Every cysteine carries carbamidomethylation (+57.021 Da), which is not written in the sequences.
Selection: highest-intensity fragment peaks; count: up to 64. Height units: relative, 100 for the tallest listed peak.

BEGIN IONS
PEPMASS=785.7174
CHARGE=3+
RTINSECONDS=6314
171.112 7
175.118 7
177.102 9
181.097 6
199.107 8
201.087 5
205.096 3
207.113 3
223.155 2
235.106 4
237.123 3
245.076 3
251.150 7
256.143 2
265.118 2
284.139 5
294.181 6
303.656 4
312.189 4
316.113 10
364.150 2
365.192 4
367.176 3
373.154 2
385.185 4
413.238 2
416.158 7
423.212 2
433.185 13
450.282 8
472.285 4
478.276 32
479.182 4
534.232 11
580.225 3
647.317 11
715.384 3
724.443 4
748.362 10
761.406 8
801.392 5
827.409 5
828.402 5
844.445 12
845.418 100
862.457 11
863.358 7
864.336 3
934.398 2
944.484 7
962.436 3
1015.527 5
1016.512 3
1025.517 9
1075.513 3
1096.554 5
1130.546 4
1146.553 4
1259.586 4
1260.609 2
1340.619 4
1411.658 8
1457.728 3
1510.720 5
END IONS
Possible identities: not identified

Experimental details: The study's record names Caenorhabditis elegans and Homo sapiens. The sample was digested using trypsin. These are HCD spectra acquired on Q Exactive HF.